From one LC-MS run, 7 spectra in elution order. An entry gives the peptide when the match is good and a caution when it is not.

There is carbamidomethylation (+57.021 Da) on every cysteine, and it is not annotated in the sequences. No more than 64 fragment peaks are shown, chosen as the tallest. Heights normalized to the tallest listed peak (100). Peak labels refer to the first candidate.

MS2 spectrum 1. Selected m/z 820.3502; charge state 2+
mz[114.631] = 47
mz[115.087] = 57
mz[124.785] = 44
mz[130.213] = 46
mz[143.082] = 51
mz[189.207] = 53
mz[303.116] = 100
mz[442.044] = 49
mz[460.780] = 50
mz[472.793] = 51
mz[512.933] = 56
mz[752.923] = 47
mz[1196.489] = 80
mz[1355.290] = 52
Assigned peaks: 1196.489: y12, 143.082: b2 +AA, 115.087: a2
Suggested sequence: AAETADSTTDADSADAK, probability 60%

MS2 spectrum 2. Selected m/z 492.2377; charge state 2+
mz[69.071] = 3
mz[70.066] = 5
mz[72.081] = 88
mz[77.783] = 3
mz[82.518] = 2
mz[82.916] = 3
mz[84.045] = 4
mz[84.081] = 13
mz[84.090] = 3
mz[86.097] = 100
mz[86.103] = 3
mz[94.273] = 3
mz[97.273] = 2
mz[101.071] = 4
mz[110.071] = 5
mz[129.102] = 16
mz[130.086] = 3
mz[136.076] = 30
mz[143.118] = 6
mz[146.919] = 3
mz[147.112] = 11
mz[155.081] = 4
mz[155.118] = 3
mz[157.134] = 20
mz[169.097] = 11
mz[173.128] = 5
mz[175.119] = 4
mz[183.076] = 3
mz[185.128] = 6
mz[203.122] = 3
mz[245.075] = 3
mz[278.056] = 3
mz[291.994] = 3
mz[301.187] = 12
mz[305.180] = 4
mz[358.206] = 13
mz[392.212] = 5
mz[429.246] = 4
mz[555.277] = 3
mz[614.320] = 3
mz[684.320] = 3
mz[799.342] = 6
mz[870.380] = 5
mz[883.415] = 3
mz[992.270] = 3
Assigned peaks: 147.112: y1 +K, 305.180: y3 +GT, 392.212: y4 +S, 555.277: y5 +Y, 684.320: y6 +E, 799.342: y7 +D, 870.380: y8 +A, 185.128: b2 +LA, 129.102: y1-H2O, 130.086: y1-NH3, 157.134: a2, 245.075: internal DE, 84.045: imm. E-H2O, 84.081: imm. K-NH3, 86.097: imm. L/I, 136.076: imm. Y
Suggested sequence: LADEYSGTK, probability 99%
Bonds covered: 7 of 8

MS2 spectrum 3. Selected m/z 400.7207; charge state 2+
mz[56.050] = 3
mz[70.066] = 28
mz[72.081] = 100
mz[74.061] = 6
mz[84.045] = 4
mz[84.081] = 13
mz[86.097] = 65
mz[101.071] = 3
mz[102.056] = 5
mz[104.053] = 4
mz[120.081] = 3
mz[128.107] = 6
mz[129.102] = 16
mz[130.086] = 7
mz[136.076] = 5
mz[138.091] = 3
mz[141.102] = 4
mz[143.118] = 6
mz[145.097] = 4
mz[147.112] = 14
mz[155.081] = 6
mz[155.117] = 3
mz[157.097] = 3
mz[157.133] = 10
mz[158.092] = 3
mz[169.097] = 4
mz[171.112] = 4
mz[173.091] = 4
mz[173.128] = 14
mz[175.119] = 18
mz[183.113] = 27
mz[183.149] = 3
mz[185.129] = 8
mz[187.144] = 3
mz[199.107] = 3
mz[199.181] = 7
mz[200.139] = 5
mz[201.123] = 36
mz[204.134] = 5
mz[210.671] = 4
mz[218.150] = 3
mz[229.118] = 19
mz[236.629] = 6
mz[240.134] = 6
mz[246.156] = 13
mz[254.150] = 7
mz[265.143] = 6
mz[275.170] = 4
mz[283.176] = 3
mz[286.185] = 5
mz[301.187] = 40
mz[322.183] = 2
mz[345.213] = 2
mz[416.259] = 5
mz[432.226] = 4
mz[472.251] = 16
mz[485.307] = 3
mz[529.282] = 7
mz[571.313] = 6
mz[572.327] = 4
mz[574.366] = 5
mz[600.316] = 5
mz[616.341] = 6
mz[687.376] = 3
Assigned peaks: 147.112: y1 +K, 204.134: y2 +G, 301.187: y3 +P, 432.226: y4 +M, 529.282: y5 +P, 265.143: y5^2, 600.316: y6 +A, 201.123: b2 +IS, 129.102: y1-H2O, 130.086: y1-NH3, 283.176: y3-H2O, 183.113: b2-H2O, 254.150: b3-H2O, 173.128: a2, 141.102: internal AP-CO, 155.081: internal PG, 169.097: internal AP, 70.066: imm. P, 84.081: imm. K-NH3, 86.097: imm. L/I, 104.053: imm. M
Suggested sequence: ISAPMPGK, probability 99%
Bonds covered: 6 of 7

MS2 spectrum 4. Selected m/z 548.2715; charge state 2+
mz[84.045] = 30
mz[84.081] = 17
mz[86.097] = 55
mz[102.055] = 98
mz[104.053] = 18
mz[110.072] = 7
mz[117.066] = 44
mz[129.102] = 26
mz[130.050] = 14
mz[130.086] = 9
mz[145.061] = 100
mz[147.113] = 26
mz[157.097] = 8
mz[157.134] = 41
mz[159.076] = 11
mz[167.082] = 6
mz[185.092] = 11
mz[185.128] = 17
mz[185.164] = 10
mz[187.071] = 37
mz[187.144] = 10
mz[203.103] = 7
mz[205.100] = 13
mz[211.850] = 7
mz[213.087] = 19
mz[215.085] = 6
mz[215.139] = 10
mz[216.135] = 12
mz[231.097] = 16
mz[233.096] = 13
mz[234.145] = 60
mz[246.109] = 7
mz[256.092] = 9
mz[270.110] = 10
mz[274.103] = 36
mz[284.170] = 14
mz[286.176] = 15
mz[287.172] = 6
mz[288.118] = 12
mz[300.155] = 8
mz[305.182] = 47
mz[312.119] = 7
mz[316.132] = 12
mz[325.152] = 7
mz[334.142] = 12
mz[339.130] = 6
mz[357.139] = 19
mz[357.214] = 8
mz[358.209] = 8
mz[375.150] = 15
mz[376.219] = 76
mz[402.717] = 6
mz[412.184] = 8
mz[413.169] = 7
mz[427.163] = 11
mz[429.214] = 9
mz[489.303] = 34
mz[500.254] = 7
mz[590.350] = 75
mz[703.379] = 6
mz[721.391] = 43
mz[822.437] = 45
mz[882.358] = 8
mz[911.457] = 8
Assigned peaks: 147.113: y1 +K, 234.145: y2 +S, 305.182: y3 +A, 376.219: y4 +A, 489.303: y5 +I, 590.350: y6 +T, 721.391: y7 +M, 822.437: y8 +T, 145.061: b2 +SG, 274.103: b3 +E, 375.150: b4 +T, 129.102: y1-H2O, 130.086: y1-NH3, 216.135: y2-H2O, 287.172: y3-H2O, 358.209: y4-H2O, 703.379: y7-H2O, 402.717: y8-H2O^2, 256.092: b3-H2O, 357.139: b4-H2O, 117.066: a2, 246.109: a3, 157.134: internal IA-CO, 159.076: internal AS, 185.128: internal IA, 187.071: internal GE, 187.144: internal TI-CO, 203.103: internal ET-CO, 205.100: internal TM-CO, 213.087: internal ET-H2O, 215.085: internal TM-H2O, 215.139: internal TI, 231.097: internal ET, 233.096: internal TM, 270.110: internal GET-H2O, 286.176: internal TIA, 288.118: internal GET, 316.132: internal TMT-H2O, 334.142: internal TMT, 357.214: internal TIAA, 84.045: imm. E-H2O, 84.081: imm. K-NH3, 86.097: imm. L/I, 102.055: imm. E, 104.053: imm. M
Suggested sequence: SGETMTIAASK, probability 99%
Bonds covered: 9 of 10

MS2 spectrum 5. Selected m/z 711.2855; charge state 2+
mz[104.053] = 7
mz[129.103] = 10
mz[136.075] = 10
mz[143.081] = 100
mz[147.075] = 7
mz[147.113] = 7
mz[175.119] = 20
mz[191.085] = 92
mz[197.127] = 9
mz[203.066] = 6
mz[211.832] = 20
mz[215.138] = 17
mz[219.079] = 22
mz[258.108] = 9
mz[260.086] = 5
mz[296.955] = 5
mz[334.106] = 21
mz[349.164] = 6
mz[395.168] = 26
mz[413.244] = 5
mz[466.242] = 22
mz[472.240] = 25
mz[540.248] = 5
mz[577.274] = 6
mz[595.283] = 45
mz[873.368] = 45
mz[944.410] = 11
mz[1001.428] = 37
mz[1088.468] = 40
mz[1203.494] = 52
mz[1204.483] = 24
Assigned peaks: 175.119: y1 +R, 466.242: y3 +YQ, 595.283: y4 +E, 873.368: y6 +YD, 944.410: y7 +A, 1001.428: y8 +G, 1088.468: y9 +S, 1203.494: y10 +D, 219.079: b2 +SM, 334.106: b3 +D, 577.274: y4-H2O, 191.085: a2, 203.066: internal DS, 260.086: internal DSG, 104.053: imm. M, 136.075: imm. Y
Suggested sequence: SMDSGAYDEYQR, probability 99%
Bonds covered: 8 of 11

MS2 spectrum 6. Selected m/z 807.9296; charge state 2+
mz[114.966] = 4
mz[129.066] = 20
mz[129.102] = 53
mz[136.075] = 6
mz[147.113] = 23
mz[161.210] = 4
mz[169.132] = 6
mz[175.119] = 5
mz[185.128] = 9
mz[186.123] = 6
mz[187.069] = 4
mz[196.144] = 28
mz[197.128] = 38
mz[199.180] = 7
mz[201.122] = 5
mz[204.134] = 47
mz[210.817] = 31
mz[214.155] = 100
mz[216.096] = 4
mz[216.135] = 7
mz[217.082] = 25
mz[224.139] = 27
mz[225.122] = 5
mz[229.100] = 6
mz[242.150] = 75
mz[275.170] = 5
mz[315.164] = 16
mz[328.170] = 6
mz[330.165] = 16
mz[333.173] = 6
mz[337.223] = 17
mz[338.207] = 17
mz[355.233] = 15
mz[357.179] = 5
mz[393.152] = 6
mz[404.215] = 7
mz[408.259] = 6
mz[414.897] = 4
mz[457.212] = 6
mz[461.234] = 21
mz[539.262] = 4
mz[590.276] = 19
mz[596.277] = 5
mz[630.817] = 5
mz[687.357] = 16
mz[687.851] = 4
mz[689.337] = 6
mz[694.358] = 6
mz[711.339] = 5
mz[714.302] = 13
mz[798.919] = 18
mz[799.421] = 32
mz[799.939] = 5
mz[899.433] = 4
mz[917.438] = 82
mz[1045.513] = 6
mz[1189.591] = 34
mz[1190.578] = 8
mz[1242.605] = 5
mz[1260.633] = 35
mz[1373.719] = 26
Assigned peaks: 147.113: y1 +K, 204.134: y2 +G, 333.173: y3 +E, 404.215: y4 +A, 461.234: y5 +G, 590.276: y6 +E, 689.337: y7 +V, 917.438: y9 +PM, 1189.591: y12 +GSK, 1260.633: y13 +A, 630.817: y13^2, 1373.719: y14 +I, 687.357: y14^2, 242.150: b2 +QI, 355.233: b3 +I, 129.102: y1-H2O, 186.123: y2-H2O, 315.164: y3-H2O, 899.433: y9-H2O, 1242.605: y13-H2O, 224.139: b2-H2O, 225.122: b2-NH3, 337.223: b3-H2O, 338.207: b3-NH3, 408.259: b4-H2O, 214.155: a2, 798.919: precursor-H2O^2, 799.421: precursor-NH3^2, 129.066: internal AG, 185.128: internal IA, 187.069: internal EG, 216.096: internal AGS, 216.135: internal SK, 229.100: internal PM, 328.170: internal PMV, 357.179: internal VEGA, 457.212: internal PMVE
Suggested sequence: QIIAGSKPMVEGAEGK, probability 99%
Bonds covered: 11 of 15

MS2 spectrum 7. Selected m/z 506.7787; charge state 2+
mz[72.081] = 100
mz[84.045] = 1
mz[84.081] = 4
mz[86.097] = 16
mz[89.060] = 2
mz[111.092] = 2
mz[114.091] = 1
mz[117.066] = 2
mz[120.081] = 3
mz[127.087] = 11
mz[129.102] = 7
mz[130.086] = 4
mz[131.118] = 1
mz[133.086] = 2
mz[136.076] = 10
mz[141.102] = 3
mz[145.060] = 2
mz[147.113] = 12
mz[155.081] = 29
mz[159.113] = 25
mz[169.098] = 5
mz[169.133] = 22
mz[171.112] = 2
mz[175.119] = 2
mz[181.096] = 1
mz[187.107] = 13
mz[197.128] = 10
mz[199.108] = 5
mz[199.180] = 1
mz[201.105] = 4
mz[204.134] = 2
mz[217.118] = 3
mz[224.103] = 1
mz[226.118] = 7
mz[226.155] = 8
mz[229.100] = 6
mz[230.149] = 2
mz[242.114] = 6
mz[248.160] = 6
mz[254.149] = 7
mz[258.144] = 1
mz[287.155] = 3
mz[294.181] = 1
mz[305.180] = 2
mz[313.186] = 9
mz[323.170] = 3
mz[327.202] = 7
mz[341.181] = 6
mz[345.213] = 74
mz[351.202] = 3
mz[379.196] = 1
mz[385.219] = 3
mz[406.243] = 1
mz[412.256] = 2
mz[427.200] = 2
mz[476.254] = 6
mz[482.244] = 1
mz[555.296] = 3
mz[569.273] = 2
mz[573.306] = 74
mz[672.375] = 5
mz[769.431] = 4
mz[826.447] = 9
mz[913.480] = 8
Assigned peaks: 147.113: y1 +K, 248.160: y2 +T, 345.213: y3 +P, 476.254: y4 +M, 573.306: y5 +P, 287.155: y5^2, 672.375: y6 +V, 769.431: y7 +P, 385.219: y7^2, 826.447: y8 +G, 913.480: y9 +S, 187.107: b2 +VS, 341.181: b4 +GP, 129.102: y1-H2O, 130.086: y1-NH3, 230.149: y2-H2O, 327.202: y3-H2O, 555.296: y5-H2O, 169.098: b2-H2O, 226.118: b3-H2O, 323.170: b4-H2O, 159.113: a2, 313.186: a4, 117.066: internal SG-CO, 127.087: internal GP-CO, 145.060: internal SG, 155.081: internal GP, 169.133: internal PV-CO, 171.112: internal PT-CO, 181.096: internal PT-H2O, 197.128: internal PV, 199.108: internal PT, 201.105: internal PM-CO, 224.103: internal SGP-H2O, 229.100: internal PM, 242.114: internal SGP, 254.149: internal GPV, 294.181: internal PVP, 351.202: internal GPVP, 427.200: internal PMPT, 72.081: imm. V, 84.081: imm. K-NH3
Suggested sequence: VSGPVPMPTK, probability 99%
Bonds covered: 9 of 9

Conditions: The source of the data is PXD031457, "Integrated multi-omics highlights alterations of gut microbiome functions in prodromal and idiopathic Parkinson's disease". Sample details: organism: human gut metagenome; material: feces; clinical group: idiopathic REM sleep behaviour disorder. Proteins were cut into peptides with trypsin. Instrument for these spectra: Q Exactive HF.